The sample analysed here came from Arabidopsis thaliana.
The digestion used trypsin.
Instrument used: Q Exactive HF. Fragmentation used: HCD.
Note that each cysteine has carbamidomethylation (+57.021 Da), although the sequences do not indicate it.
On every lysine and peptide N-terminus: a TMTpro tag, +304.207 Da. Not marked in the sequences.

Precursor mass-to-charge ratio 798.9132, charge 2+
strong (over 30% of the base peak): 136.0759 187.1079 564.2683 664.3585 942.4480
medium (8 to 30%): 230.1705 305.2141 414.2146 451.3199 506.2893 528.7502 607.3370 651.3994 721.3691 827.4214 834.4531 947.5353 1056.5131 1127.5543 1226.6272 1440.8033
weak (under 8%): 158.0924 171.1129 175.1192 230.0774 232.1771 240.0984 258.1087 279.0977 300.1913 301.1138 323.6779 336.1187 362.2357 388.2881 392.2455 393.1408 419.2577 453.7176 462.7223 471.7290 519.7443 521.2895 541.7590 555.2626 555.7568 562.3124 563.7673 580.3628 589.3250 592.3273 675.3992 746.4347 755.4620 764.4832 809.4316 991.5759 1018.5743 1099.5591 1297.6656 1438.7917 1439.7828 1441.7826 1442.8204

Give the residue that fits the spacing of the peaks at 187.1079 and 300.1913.
gap=113.0834; residue=leucine or isoleucine (L/I); residue mass=113.0841

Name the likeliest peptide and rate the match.
GGSTGYDNAVALPA
How sure: 0.99

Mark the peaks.
187.1079 y2; 300.1913 y3; 362.2357 b1; 419.2577 b2; 506.2893 b3; 607.3370 b4; 664.3585 b5; 827.4214 b6; 942.4480 b7; 589.3250 b4-H2O; 301.1138 DNA internal; 336.1187 GYD internal; 393.1408 YDN internal; 136.0759 immonium Y; 305.2141 tag ion

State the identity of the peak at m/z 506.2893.
The peak at m/z 506.2893 belongs to b3, i.e. the first 3 residues (GGS), charge 1+.

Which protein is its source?
Oxygen-evolving enhancer protein 1-1, chloroplastic (PSBO1, P23321), residues 248 to 261; it is shared, with other genes numbering 5.

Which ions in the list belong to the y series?
y2 and y3.